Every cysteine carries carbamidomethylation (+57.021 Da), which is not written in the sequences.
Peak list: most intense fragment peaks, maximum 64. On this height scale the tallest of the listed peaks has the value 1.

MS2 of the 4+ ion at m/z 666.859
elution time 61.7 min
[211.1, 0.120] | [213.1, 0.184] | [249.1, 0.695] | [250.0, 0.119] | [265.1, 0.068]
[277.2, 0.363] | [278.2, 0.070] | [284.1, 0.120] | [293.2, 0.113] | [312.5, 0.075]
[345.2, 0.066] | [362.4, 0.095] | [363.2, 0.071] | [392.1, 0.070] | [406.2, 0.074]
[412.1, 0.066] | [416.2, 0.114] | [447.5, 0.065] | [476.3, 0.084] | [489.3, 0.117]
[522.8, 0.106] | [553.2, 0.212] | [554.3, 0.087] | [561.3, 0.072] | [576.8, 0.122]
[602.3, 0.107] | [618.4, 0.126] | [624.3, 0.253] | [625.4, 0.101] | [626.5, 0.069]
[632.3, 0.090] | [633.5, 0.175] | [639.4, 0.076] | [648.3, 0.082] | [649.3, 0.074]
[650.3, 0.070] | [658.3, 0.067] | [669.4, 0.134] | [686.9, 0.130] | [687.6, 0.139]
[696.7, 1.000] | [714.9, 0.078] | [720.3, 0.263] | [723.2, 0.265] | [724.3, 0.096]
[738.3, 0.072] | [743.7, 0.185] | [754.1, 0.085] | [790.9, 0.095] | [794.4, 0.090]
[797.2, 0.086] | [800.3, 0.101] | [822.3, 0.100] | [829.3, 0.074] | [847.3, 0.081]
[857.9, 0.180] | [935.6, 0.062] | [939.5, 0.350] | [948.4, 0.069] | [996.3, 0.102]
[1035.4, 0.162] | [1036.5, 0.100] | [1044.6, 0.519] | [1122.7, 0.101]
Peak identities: y3 +GIR at 345.2; y4 +A at 416.2; y5 +H at 553.2; y6 +A at 624.3; y6 2+ at 312.5; y7 +V at 723.2; y7 2+ at 362.4; y8 +V at 822.3; y9 +L at 935.6; y12 2+ +NGE at 618.4; y13 2+ +H at 686.9; y16 2+ +DIL at 857.9; y17 2+ +Y at 939.5; y19 3+ +PL at 696.7; y20 3+ +A at 720.3; b3 +LYE at 406.2; a2 at 249.1; b2 or y5 2+ at 277.2; y5 isotope at 554.3; y6 isotope at 625.4; y7 isotope at 724.3
Ranking:
* LYETAPLYDILHNGELVVAHAGIR, 0.99
Theoretical neutral mass: 2663.4071 Da
Share of listed intensity explained: 50%
Bond coverage: 14 of 23
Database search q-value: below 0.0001
Protein match: Bis(5'-nucleosyl)-tetraphosphatase PrpE [asymmetrical] (prpE, O31614)
Protein's organism: Bacillus subtilis
Neutral mass: 2663.407 Da
Residues whose order the peaks leave open: L1-E3, P6-L7, D9-L11, N13-E15, G22-R24

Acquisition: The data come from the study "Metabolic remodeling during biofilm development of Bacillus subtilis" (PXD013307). The biological source of the sample is Bacillus subtilis subsp. subtilis NCIB 3610 = ATCC 6051 = DSM 10. Recorded for this sample: strain: NCIB 3610; material: pellicle biofilm cells; time: 28 h. The digestion used trypsin. Spectra were acquired by HCD fragmentation. Fragment tolerance: 0.5 m/z.